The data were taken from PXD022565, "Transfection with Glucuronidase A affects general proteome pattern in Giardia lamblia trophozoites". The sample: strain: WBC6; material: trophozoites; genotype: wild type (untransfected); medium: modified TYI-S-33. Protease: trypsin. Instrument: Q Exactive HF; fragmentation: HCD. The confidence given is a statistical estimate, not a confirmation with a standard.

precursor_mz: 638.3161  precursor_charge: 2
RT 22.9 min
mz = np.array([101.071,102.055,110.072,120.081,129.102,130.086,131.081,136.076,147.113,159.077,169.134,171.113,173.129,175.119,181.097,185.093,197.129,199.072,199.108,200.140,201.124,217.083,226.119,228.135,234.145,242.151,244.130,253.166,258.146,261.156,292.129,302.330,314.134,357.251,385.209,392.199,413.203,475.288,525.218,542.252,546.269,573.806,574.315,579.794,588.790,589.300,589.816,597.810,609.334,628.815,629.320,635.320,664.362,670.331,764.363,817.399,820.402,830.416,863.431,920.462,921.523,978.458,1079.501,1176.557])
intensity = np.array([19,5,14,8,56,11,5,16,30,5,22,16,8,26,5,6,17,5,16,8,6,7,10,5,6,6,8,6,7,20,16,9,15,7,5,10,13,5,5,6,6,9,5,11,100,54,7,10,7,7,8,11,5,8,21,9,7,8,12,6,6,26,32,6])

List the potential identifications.
1. VPTDVEC(cam)TINK (confidence 99%)

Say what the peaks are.
147.113 → y1
261.156 → y2
475.288 → y4
635.320 → y5
764.363 → y6
863.431 → y7
978.458 → y8
1079.501 → y9
1176.557 → y10
197.129 → b2
413.203 → b4
129.102 → y1-H2O
130.086 → y1-NH3
244.130 → y2-NH3
169.134 → a2
385.209 → a4
171.113 → internal-PT-CO
181.097 → internal-PT-H2O
199.072 → internal-TD-H2O
199.108 → internal-PT
200.140 → internal-IN-CO
217.083 → internal-TD
228.135 → internal-IN
314.134 → internal-PTD
102.055 → imm(E)

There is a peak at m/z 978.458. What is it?
The peak at m/z 978.458 comes from y8, that is, the last 8 residues (DVECTINK), charge 1+.

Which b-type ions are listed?
b2 and b4.